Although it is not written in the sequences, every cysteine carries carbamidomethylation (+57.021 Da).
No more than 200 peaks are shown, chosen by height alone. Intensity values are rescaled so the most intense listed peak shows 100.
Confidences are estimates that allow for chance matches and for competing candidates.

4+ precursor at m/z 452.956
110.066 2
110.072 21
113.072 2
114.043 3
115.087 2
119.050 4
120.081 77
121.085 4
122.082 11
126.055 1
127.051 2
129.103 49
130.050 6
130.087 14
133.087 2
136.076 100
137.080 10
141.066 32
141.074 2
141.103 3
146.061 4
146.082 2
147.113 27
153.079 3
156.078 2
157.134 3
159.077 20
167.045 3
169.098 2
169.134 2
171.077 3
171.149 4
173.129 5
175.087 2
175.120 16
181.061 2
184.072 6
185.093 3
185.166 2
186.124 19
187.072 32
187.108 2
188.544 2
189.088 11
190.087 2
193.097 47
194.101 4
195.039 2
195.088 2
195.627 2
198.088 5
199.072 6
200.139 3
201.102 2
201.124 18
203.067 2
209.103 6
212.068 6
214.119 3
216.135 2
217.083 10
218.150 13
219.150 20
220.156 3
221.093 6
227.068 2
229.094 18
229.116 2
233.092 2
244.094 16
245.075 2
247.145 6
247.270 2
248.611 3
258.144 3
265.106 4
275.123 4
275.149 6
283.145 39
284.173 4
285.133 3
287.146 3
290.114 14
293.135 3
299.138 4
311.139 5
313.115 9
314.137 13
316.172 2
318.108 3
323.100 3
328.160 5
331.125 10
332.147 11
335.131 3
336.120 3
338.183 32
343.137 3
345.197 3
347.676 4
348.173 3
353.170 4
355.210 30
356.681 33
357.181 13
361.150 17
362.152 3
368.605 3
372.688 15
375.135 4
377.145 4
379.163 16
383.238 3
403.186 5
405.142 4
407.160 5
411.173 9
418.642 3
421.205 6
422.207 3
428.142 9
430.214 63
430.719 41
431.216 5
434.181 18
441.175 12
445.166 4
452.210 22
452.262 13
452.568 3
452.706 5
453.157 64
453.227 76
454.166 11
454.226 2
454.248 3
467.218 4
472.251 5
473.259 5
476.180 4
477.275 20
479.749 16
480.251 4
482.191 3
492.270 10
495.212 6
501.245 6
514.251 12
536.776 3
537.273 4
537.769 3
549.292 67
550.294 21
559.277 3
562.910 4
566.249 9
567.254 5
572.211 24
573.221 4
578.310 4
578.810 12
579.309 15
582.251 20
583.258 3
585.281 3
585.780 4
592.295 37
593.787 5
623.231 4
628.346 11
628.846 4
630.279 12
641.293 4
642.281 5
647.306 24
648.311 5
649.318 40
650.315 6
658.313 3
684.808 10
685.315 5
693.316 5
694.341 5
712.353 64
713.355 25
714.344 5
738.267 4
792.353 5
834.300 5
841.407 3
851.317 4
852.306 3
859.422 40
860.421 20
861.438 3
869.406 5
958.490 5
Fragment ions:
y(1) +K 147.113
y(2) +A 218.150
y(3) +H 355.210
y(4) +H 492.270
y(5) +G 549.292
y(5)^2 275.149
y(6) +Y 712.353
y(6)^2 356.681
y(7) +F 859.422
y(7)^2 430.214
y(7)^3 287.146
y(8) +V 958.490
y(8)^2 479.749
y(9)^2 +N 536.776
y(10)^2 +N 593.787
y(11)^2 +E 658.313
b(2) +AD 187.072
b(3) +G 244.094
b(4) +Y 407.160
b(6) +SE 623.231
b(8) +NN 851.317
y(1)-18 129.103
y(1)-17 130.087
y(2)-18 200.139
y(2)-17 201.124
y(3)-17 338.183
y(10)-17^2 585.281
y(12)-17^2 693.316
b(5)-18 476.180
b(8)-17 834.300
a(2) 159.077
a(4) 379.163
internal NV-28 186.124
internal SE-28 189.088
internal GY-28 193.097
internal GH 195.088
internal SE-18 199.072
internal HA 209.103
internal NV 214.119
internal SE 217.083
internal VF-28 219.150
internal GY 221.093
internal NN 229.094
internal VF 247.145
internal FY-28 283.145
internal FY 311.139
internal SEN-18 313.115
internal NNV 328.160
internal SEN 331.125
internal GHH 332.147
internal DGY 336.120
internal GHHA 403.186
internal SENN 445.166
internal YGHH 495.212
imm. H 110.072
imm. F 120.081
imm. Y 136.076
imm. F 13C 121.085
imm. Y 13C 137.080
internal GY-28 13C 194.101
y(6)^2 13C 357.181
y(7)^2 13C 430.719
y(7)^2 13C2 431.216
y(8)^2 13C 480.251
y(9)^2 13C 537.273
y(5) 13C 550.294
y(10)-17^2 13C 585.780
y(6) 13C 713.355
y(7) 13C 860.421
Suggested sequence: ADGYSENNVFYGHHAK (99%)
Modified residues: none
Formula: C80H109N23O26
Calculated monoisotopic mass: 1807.7914 Da
Intensity explained: 57%
Protein match: WD repeat-containing protein 1 (WDR1, O75083)
Protein positions: 519-534
Taxon: Homo sapiens
Order taken from the database: A1-D2

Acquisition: The origin of the sample is Homo sapiens. Tandem mass spectra were obtained by HCD.